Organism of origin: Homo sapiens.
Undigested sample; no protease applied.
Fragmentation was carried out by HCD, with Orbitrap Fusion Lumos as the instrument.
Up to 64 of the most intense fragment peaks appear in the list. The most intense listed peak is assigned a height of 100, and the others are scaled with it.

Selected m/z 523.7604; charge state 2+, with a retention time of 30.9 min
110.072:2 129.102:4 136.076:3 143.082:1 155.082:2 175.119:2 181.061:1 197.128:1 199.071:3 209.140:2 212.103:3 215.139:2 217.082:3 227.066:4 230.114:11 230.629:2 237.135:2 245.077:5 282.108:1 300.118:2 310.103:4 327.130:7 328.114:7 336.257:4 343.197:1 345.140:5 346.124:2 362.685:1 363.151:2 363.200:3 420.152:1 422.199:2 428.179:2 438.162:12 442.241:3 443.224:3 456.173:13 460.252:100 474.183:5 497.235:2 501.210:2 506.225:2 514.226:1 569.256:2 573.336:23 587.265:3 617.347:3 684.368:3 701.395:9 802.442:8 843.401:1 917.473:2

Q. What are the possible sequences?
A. EDTQIPTSR (almost certain, 99%)

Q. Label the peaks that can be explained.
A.
  175.119 y1
  212.103 int(TQ-H2O)
  217.082 a2
  227.066 b2-H2O
  230.114 int(TQ)
  230.629 y4++
  245.077 b2
  327.130 int(DTQ-H2O)
  328.114 b3-H2O
  343.197 int(TQI)
  345.140 int(DTQ)
  346.124 b3
  363.200 y3
  442.241 y4-H2O
  443.224 y4-NH3
  456.173 b4-H2O
  460.252 y4
  474.183 b4
  569.256 b5-H2O
  573.336 y5
  587.265 b5
  684.368 y6-NH3
  701.395 y6
  802.442 y7
  917.473 y8

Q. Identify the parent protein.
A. ATPase family gene 2 protein homolog A (AFG2A, Q8NB90), residues 241 to 249.

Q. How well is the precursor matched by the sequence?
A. Theoretical m/z 523.7593; mass error +2.1 ppm.